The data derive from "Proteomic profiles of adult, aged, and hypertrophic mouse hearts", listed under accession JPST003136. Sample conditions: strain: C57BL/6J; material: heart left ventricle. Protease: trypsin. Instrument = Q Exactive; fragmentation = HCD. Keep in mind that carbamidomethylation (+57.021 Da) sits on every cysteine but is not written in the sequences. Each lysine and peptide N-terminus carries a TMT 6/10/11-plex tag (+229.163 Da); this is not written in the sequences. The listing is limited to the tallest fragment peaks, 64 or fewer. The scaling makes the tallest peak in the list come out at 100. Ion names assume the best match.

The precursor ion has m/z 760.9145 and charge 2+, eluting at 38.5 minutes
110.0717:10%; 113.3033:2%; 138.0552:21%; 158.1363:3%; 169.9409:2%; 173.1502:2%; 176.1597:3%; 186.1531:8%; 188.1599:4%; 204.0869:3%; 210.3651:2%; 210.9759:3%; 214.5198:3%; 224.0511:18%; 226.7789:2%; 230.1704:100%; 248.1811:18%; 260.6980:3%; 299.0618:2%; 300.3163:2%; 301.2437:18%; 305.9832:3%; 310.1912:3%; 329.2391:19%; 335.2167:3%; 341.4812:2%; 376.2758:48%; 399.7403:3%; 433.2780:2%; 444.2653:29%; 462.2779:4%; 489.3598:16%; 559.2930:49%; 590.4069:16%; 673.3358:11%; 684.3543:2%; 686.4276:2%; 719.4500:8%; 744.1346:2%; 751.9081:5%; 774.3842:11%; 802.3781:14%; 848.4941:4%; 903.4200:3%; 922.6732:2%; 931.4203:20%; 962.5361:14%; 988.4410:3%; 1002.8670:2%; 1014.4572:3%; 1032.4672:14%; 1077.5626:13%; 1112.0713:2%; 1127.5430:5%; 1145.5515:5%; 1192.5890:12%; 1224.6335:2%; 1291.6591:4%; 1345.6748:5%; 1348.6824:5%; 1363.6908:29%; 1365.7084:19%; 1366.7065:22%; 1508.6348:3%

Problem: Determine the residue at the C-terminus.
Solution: That is lysine (K).

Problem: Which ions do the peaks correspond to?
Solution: 376.2758 y1 +K | 489.3598 y2 +I | 590.4069 y3 +T | 719.4500 y4 +E | 848.4941 y5 +E | 962.5361 y6 +N | 1077.5626 y7 +D | 1192.5890 y8 +D | 329.2391 b1 +V | 444.2653 b2 +D | 559.2930 b3 +D | 673.3358 b4 +N | 802.3781 b5 +E | 931.4203 b6 +E | 1032.4672 b7 +T | 1145.5515 b8 +I | 1014.4572 b7-18 | 1127.5430 b8-18 | 301.2437 a1 | 774.3842 a5 | 903.4200 a6 | 751.9081 p-18(2+) | 230.1704 intact tag

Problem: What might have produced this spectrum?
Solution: VDDNEETIK
Reliability: 0.99

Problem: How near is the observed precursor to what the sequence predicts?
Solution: The calculated value is m/z 760.9141, and the resulting error is +0.6 ppm.

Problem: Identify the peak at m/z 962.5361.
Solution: It is y6 at m/z 962.5361: the last 6 residues (NEETIK), charge 1+.

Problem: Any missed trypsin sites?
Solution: None were missed.